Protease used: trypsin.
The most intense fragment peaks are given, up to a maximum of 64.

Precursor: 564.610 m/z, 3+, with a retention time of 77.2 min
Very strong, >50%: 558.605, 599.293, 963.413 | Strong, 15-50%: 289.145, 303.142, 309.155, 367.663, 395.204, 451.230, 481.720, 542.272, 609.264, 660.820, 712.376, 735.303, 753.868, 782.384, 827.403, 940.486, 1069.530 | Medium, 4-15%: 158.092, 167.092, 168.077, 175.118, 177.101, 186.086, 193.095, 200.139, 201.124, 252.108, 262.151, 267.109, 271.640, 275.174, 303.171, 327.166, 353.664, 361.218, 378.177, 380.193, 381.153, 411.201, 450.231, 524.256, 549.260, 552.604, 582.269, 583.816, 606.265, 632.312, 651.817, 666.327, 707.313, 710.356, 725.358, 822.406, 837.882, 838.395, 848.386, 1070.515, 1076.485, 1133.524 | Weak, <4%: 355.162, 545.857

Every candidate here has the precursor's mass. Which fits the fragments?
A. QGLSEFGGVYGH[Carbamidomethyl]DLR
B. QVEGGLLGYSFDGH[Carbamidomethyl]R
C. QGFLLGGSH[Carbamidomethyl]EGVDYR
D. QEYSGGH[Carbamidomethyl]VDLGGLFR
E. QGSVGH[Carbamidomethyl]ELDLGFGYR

E, namely QGSVGH[Carbamidomethyl]ELDLGFGYR.

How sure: 90%
Peak labels: 158.092 [a2], 168.077 [b2-H2O], 175.118 [y1], 186.086 [b2], 252.108 [int GH[Carbamidomethyl]], 271.640 [y4 2+], 303.142 [b6-H2O 2+], 355.162 [b4-NH3], 367.663 [b7-H2O 2+], 378.177 [y3-NH3], 381.153 [int GH[Carbamidomethyl]E], 395.204 [y3], 411.201 [b5-H2O], 481.720 [b9-H2O 2+], 542.272 [y4], 558.605 [prec-H2O 3+], 582.269 [y5-NH3], 599.293 [y5], 606.265 [b6-NH3], 632.312 [y10 2+], 651.817 [y11-H2O 2+], 660.820 [y11 2+], 710.356 [y12 2+], 712.376 [y6], 735.303 [b7-NH3], 753.868 [y13 2+], 782.384 [y14 2+], 827.403 [y7], 848.386 [b8-NH3], 940.486 [y8], 963.413 [b9-NH3], 1069.530 [y9], 1133.524 [b11-NH3]